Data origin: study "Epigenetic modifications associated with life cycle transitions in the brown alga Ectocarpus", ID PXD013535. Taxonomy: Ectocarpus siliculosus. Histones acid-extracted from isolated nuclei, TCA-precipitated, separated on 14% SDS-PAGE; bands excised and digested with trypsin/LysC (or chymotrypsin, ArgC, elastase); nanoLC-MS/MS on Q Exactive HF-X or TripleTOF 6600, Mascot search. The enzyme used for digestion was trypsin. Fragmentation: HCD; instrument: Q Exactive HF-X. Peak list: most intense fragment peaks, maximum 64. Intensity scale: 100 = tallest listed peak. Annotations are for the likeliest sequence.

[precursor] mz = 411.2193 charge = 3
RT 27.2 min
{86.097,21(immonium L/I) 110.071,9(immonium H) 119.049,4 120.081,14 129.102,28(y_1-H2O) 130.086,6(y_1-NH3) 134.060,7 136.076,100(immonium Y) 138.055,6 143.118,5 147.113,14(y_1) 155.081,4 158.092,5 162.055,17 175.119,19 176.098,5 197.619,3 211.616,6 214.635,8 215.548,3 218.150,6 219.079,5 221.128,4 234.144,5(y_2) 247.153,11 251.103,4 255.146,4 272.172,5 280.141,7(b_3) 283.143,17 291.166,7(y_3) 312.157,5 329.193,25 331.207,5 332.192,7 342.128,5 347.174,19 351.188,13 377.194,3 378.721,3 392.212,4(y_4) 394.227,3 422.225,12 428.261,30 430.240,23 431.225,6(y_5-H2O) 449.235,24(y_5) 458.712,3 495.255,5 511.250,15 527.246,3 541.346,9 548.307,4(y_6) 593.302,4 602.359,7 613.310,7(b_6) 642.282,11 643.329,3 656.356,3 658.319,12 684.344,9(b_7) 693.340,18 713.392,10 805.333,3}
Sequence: AAHYLGAVGTGSK
Posterior probability: 0.99
Mods: none
Precursor mass error: +0.3 ppm
Explained intensity: 37%
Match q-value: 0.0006
Protein: 2-hydroxy-3-oxopropionate reductase (Esi_0002_0012, D7FPW3)
Neutral mass: 1230.636 Da
Another precursor seems to contribute: RGHAVGDIPGVR (3+), giving 175.119 y_1 | 331.207 y_3 | 351.188 b_3 | 422.225 b_4 | 428.261 y_4 | 541.346 y_5 | 693.340 b_7 | 713.392 y_7